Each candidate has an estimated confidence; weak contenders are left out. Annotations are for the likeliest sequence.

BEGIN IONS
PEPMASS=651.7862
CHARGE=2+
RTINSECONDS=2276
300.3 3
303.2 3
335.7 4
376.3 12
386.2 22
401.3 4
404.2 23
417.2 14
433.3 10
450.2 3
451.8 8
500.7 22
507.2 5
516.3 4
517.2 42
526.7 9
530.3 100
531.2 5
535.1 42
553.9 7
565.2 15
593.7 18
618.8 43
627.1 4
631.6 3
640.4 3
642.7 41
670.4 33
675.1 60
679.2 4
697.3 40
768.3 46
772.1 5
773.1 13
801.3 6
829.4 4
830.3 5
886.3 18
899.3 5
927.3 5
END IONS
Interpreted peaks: {"376.3": "y(1) +K(+229.16)", "433.3": "y(2) +G", "530.3": "y(3) +P", "697.3": "y(4) +S(+79.97)", "768.3": "y(5) +A", "450.2": "y(6) 2+ +M", "500.7": "y(7) 2+ +T", "565.2": "y(8) 2+ +E", "303.2": "b(2) +(+42.01)-ME", "404.2": "b(3) +T", "535.1": "b(4) +M", "773.1": "b(6) +AS(+79.97)", "927.3": "b(8) +PG", "300.3": "y(4)-H3PO4 2+", "670.4": "y(5)-H3PO4", "335.7": "y(5)-H3PO4 2+", "801.3": "y(6)-H3PO4", "401.3": "y(6)-H3PO4 2+", "451.8": "y(7)-H3PO4 2+", "516.3": "y(8)-H3PO4 2+", "386.2": "b(3)-H2O", "517.2": "b(4)-H2O", "675.1": "b(6)-H3PO4", "829.4": "b(8)-H3PO4", "507.2": "a(4)", "642.7": "precursor-H2O 2+", "531.2": "y(3) isotope"}
Leading candidate: (+42.01)-METMAS(+79.97)PGK(+229.16) (very high)
Formula: C48[13C]4H89N11[15N]O20PS2 | Calculated monoisotopic mass: 1301.5600 Da | Error: -1.6 ppm | Matched intensity: 81% | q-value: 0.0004 | Protein match: Importin subunit alpha-7 (KPNA6, O60684) | Position in protein: 1-9 | Organism: Homo sapiens

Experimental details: In terms of species, the sample is from Homo sapiens. Sample details: strain: HEK293T; material: cells; extract: phosphopeptide enrichment (Fe-NTA); fraction: 3. Peptides were generated by digestion with trypsin. MS instrument: Orbitrap Fusion Lumos | fragmentation: CID. Low-resolution MS/MS; allow 0.5 m/z on fragment masses.